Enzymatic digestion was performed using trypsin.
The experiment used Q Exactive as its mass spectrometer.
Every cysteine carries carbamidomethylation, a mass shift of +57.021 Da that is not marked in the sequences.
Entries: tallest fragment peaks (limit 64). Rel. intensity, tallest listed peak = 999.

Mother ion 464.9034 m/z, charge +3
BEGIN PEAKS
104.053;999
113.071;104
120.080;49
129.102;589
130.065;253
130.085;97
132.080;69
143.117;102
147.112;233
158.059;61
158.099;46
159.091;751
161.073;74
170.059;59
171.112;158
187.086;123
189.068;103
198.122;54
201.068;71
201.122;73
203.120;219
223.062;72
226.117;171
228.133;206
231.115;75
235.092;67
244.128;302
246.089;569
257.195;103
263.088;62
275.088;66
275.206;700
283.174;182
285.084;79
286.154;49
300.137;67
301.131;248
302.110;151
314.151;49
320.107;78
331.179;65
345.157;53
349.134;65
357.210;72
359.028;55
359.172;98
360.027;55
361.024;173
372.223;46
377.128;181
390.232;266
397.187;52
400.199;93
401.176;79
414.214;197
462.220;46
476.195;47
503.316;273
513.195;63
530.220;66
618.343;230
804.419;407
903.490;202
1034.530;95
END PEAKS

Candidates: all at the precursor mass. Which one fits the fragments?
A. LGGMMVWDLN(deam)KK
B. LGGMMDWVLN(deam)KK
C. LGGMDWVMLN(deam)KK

Choose A, LGGMMVWDLN(deam)KK.

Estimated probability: 0.99
Fragment ions: 104.053 immonium M, 159.091 immonium W, 275.206 y2, 129.102 y1-18, 246.089 int(GGM), 804.419 y6, 244.128 int(N(deam)K), 503.316 y4, 390.232 y3, 147.112 y1, 618.343 y5, 203.120 int(MV-28), 228.133 b3, 903.490 y7, 377.128 int(GGMM), 171.112 b2, 302.110 int(WD), 189.068 int(GM), 257.195 y2-18, 143.117 a2, 359.172 b4, 130.085 y1-17, 1034.530 y8, 320.107 int(GMM), 231.115 int(MV), 161.073 int(GM-28), 357.210 int(LN(deam)K), 235.092 int(MM-28), 530.220 int(WDLN(deam)), 331.179 a4, 263.088 int(MM), 286.154 int(VW), 372.223 y3-18